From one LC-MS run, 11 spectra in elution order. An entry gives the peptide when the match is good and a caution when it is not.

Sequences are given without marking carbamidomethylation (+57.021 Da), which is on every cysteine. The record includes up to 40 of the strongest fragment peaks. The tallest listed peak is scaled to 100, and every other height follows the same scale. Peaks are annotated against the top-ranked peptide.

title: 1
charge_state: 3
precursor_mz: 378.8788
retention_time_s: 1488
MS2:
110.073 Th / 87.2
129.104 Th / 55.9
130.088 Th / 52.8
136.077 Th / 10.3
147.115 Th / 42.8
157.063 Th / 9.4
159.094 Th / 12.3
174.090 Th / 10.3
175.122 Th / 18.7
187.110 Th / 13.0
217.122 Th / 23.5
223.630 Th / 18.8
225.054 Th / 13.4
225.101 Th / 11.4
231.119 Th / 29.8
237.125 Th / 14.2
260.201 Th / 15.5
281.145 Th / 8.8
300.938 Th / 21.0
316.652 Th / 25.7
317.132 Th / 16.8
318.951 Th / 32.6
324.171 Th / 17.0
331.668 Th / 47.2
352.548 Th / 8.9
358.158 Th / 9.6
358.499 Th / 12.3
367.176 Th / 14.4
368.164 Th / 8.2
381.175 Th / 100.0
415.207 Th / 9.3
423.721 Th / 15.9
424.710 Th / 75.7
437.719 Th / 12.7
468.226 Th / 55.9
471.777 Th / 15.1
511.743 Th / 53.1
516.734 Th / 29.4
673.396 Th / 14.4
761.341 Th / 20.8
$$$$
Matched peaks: {"y1 +K": 147.115, "y2 +L": 260.201, "y6": 673.396, "b2 +HS": 225.101, "b3 +V": 324.171, "b4++ +H": 231.119, "b6++ +GN": 316.652, "b7 +E": 761.341, "b7++": 381.175, "b8++ +I": 437.719, "y1-H2O": 129.104, "y1-NH3": 130.088, "int SV": 187.110, "immonium H": 110.073}
Interpretation: HSVHGNEILK selected as M+1 - 99%
Calculated monoisotopic mass: 1132.5989 Da
Bond coverage: 7 of 9
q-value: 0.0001
Residues whose order the peaks leave open: H1-S2, G5-N6

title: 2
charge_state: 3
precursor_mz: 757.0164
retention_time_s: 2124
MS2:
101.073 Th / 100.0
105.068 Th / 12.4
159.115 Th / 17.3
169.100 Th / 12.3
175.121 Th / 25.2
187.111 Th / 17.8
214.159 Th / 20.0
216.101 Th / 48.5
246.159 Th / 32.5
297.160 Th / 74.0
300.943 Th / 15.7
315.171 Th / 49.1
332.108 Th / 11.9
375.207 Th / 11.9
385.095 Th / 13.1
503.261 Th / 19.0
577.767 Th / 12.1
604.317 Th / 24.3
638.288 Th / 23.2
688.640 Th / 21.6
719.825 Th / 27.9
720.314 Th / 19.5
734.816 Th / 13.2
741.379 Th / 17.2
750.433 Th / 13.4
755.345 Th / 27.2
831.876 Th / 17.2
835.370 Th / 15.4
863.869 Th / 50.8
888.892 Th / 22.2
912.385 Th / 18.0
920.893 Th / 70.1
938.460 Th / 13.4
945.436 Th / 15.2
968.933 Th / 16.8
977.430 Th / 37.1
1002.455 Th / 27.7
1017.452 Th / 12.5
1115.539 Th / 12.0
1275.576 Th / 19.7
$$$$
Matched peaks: {"y1 +R": 175.121, "y2 +A": 246.159, "y3 +E": 375.207, "y4 +Q": 503.261, "y5 +T": 604.317, "y6 +H": 741.379, "y8 +NM(ox)": 1002.455, "y9 +I": 1115.539, "y10 +C": 1275.576, "y10++": 638.288, "y11++ +Y": 719.825, "y12++ +A": 755.345, "y13++ +C": 835.370, "y14++ +G": 863.869, "y15++ +N": 920.893, "y16++ +I": 977.430, "b2 +VS": 187.111, "b3 +Q": 315.171, "y8-CH4SO": 938.460, "y15-CH4SO++": 888.892, "y15-NH3++": 912.385, "y16-CH4SO++": 945.436, "y16-NH3++": 968.933, "b2-H2O": 169.100, "b3-H2O": 297.160, "a2": 159.115, "int SQ": 216.101, "int NGC": 332.108, "immonium Q": 101.073}
Interpretation: VSQINGCAYCINM(ox)HTQEAR selected as M+1 - 99%
Calculated monoisotopic mass: 2266.9882 Da
Bond coverage: 16 of 18
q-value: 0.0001
Residues whose order the peaks leave open: V1-S2, N12-M13

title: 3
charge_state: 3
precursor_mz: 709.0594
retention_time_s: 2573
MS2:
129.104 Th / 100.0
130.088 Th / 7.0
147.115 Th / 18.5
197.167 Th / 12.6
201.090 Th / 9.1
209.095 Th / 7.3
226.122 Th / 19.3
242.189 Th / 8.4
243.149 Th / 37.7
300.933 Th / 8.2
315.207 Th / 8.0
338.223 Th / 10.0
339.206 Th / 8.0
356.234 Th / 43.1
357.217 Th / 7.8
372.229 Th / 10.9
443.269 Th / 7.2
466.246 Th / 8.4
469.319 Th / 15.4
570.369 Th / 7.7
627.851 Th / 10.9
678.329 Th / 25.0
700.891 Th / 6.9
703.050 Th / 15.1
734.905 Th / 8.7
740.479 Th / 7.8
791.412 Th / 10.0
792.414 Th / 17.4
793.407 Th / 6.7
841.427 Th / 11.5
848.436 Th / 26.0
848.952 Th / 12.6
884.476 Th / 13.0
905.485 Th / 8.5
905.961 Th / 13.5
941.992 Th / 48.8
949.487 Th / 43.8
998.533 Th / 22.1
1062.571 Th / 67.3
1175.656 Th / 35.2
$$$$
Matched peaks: {"y1 +K": 147.115, "y3 +PA": 315.207, "y4 +G": 372.229, "y5 +A": 443.269, "y12++": 627.851, "y14++ +VD": 734.905, "y15++ +D": 792.414, "y16++ +L": 848.952, "y17++ +A": 884.476, "y18++ +D": 941.992, "y19++ +I": 998.533, "b2 +KI": 242.189, "b3 +D": 357.217, "b17++": 905.485, "y1-H2O": 129.104, "y1-NH3": 130.088, "b3-H2O": 339.206, "precursor-NH3+++": 703.050, "int AGP": 226.122}
Interpretation: KIDALDVDEAQDRVIAGPAK selected as M+1 - 99%
Calculated monoisotopic mass: 2123.1222 Da
Bond coverage: 11 of 19
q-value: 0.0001
Residues whose order the peaks leave open: V7-D8, E9-I15, P18-A19

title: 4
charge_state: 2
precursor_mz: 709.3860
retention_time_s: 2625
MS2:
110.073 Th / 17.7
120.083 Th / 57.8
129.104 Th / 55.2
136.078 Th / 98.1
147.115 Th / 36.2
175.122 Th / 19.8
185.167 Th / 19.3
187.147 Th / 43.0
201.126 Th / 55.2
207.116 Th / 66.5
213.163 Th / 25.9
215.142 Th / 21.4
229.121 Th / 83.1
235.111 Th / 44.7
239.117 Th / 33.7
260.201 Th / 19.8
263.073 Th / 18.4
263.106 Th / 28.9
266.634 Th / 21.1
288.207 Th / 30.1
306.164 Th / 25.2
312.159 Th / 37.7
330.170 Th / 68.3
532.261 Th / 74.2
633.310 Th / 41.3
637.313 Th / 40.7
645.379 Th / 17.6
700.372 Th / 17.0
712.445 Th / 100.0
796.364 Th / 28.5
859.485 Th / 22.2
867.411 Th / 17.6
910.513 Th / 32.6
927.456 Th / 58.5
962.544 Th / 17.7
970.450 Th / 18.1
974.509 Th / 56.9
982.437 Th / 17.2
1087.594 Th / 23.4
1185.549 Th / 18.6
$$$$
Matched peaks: {"y1 +K": 147.115, "y2 +L": 260.201, "y7": 712.445, "y8 +M(ox)": 859.485, "y9 +D": 974.509, "y10 +I": 1087.594, "b2 +VE": 229.121, "b3 +T": 330.170, "y1-H2O": 129.104, "y9-CH4SO": 910.513, "b3-H2O": 312.159, "a2": 201.126, "precursor-NH3++": 700.372}
Interpretation: VETIDM(ox)PAANVLK selected as M+1 - 99%
Calculated monoisotopic mass: 1415.7330 Da
Bond coverage: 7 of 12
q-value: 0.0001
Residues whose order the peaks leave open: V1-E2, P7-V11

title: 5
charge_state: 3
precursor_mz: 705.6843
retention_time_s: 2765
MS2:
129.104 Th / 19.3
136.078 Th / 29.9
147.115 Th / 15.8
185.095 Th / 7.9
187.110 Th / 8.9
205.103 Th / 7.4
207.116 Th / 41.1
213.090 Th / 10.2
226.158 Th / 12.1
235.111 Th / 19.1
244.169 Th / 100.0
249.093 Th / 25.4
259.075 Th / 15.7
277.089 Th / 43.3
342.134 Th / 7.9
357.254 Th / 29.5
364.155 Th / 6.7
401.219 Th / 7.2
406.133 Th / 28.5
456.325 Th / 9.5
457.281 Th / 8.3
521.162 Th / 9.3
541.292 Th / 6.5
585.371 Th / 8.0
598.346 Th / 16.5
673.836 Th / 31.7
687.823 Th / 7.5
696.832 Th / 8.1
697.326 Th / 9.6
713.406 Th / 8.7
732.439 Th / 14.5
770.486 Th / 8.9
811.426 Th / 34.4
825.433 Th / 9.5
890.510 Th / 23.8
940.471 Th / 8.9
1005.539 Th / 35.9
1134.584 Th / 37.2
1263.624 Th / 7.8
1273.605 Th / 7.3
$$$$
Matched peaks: {"y3 +PER": 401.219, "y6 +AQL": 713.406, "y13++": 811.426, "y15++ +EE": 940.471, "b2 +AY": 235.111, "b3 +E": 364.155, "a2": 207.116, "immonium Y": 136.078}
Interpretation: AYEEPYLDEYKAQLPER selected as M+1 - 75%; else another sequence or form - 25%

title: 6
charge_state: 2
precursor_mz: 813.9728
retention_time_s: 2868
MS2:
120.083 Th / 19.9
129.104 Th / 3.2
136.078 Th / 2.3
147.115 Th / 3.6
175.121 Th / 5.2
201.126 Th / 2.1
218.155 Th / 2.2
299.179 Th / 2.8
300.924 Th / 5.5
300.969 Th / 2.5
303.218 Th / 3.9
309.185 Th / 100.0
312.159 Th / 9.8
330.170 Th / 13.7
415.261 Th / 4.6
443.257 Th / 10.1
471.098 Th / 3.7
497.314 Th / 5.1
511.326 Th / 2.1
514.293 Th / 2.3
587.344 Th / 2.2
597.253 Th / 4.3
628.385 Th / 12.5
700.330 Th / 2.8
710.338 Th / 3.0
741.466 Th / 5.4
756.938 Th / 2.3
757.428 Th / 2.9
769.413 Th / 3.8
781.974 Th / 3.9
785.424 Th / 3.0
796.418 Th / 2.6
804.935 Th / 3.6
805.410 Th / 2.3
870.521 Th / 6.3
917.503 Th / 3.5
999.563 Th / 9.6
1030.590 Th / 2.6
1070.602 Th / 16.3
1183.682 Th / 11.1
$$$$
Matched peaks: {"y1 +R": 175.121, "y2 +K": 303.218, "y5 +PVE": 628.385, "y6 +I": 741.466, "y7 +E": 870.521, "y8 +E": 999.563, "y9 +A": 1070.602, "y10 +L": 1183.682, "b2 +IS": 201.126, "b3 +E": 330.170, "b4 +I": 443.257, "b3-H2O": 312.159, "a4": 415.261}
Interpretation: ISEILAEEIPVEKR selected as M+1 - 99%
Calculated monoisotopic mass: 1624.9036 Da
Bond coverage: 10 of 13
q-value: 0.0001
Residues whose order the peaks leave open: I1-S2, P10-E12

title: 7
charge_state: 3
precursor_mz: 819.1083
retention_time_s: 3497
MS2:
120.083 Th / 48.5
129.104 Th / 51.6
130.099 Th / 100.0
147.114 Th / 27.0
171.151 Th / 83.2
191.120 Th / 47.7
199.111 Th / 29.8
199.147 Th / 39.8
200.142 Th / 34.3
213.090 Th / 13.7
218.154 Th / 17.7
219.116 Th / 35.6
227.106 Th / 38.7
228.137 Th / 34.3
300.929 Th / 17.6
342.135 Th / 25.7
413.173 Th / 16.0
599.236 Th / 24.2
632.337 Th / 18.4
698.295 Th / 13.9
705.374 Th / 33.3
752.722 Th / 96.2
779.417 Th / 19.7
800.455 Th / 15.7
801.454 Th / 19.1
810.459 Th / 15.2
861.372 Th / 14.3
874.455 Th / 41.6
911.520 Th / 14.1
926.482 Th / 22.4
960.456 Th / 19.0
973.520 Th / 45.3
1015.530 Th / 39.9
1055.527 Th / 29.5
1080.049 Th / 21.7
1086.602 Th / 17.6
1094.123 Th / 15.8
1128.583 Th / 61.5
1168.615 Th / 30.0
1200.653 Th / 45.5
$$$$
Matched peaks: {"y1 +K": 147.114, "y7": 632.337, "y8 +F": 779.417, "y9 +F": 926.482, "y10 +E": 1055.527, "y11 +L": 1168.615, "y19++": 1015.530, "y20++ +E": 1080.049, "y21++ +P": 1128.583, "y21+++": 752.722, "b2 +VV": 199.147, "y1-H2O": 129.104, "a2": 171.151, "int PED": 342.135, "int PEDA": 413.173, "int PEDAAD": 599.236, "immonium F": 120.083}
Interpretation: VVPEDAADVYVKLEFFNAGGSVK selected as M+1 - 90%
Calculated monoisotopic mass: 2453.2478 Da
Bond coverage: 9 of 22
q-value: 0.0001
Residues whose order the peaks leave open: D5-K12, N17-V22

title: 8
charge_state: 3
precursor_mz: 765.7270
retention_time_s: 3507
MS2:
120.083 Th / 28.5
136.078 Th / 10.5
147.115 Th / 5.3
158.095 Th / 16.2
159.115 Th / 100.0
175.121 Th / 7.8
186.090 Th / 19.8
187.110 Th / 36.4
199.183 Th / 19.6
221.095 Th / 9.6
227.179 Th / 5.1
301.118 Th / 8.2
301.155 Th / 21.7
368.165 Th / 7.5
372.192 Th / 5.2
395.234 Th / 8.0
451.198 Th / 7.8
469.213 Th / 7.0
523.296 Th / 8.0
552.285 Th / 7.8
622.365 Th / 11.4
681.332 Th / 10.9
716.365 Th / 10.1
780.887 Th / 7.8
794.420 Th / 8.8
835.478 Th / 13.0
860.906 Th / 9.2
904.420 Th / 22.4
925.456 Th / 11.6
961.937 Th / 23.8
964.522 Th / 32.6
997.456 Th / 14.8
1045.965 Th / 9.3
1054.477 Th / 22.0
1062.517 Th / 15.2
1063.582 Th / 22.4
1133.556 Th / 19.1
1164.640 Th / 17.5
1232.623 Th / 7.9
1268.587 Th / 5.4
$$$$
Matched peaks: -
Interpretation: no confident match

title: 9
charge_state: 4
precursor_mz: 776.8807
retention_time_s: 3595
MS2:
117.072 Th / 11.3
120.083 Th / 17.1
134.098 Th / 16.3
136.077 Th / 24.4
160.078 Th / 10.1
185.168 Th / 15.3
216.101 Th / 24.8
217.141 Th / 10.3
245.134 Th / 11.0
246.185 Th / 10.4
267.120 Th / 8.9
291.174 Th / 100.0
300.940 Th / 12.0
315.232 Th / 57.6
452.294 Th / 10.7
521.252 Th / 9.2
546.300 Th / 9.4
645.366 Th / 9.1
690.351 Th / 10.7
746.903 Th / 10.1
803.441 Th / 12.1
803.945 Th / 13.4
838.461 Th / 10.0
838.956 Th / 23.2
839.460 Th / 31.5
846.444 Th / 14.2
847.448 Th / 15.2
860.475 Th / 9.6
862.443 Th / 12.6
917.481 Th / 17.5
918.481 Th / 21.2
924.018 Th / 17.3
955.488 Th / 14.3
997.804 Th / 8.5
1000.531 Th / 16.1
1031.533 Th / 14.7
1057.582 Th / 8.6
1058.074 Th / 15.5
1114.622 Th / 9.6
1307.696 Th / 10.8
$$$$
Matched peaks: -
Interpretation: unknown

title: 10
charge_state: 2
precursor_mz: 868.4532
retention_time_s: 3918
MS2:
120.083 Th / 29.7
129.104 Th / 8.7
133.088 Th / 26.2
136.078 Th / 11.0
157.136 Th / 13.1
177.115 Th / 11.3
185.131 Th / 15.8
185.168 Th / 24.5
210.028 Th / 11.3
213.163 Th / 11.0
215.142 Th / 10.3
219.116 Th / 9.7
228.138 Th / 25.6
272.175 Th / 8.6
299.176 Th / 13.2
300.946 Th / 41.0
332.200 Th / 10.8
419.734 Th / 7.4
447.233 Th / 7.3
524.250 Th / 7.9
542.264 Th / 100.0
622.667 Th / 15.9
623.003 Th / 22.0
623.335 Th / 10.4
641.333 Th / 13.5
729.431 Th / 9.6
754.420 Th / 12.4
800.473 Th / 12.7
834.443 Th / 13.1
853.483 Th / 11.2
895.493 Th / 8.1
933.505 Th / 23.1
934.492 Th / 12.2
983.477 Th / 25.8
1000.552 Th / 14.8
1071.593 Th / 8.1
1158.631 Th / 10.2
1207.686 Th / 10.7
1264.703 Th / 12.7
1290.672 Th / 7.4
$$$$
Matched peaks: {"y6": 542.264, "y7 +V": 641.333, "y8 +L": 754.420, "y9 +V": 853.483, "y10 +F": 1000.552, "y11 +A": 1071.593, "y12 +S": 1158.631, "b2 +AL": 185.131, "b3 +F": 332.200, "b4 +D": 447.233, "y1-H2O": 129.104, "y6-H2O": 524.250, "a2": 157.136, "immonium F": 120.083}
Interpretation: ALFDMSAFVLVPGGD(-h2o)SK - 55%; else ALFDMSAFVLVPGGDS(-h2o)K - 30%; else another sequence or form - 15%
The doubt is over which residue is modified.

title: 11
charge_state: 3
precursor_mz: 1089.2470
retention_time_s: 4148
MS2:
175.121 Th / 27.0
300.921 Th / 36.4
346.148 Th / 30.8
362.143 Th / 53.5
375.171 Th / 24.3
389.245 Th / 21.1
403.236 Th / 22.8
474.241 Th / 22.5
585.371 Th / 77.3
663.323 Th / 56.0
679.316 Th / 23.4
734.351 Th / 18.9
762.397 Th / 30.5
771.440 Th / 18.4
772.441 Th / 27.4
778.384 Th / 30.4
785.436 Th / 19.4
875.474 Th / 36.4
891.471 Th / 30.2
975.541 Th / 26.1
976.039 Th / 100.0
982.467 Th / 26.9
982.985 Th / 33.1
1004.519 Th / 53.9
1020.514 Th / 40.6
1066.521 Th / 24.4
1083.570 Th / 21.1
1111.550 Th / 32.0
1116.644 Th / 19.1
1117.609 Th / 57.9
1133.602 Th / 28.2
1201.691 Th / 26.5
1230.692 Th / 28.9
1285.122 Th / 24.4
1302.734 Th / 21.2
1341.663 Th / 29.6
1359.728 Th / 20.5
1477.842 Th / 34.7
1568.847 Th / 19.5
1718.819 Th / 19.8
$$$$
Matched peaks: {"y3 +IEK": 389.245, "y5 +PV": 585.371, "y10": 1116.644, "y12 +SV": 1302.734, "y14 +HE": 1568.847, "b17++": 982.467, "b13-H2O++": 734.351, "b19-H2O++": 1066.521, "precursor-NH3+++": 1083.570}
Interpretation: CTRPSVCN(-nh3)ALETLVIHESVAAEFLPVIEK - 30%; else another sequence or form - 70%

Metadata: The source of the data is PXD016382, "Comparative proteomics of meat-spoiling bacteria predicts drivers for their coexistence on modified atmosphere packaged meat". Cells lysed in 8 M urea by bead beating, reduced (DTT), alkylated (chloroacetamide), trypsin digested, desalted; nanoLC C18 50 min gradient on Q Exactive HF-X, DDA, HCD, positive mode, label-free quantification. Recorded for this sample: material: bacterial cells; medium: meat simulation medium; time: exponential growth phase. The digesting enzyme was trypsin. Fragment spectra were generated by HCD and measured on Q Exactive HF-X.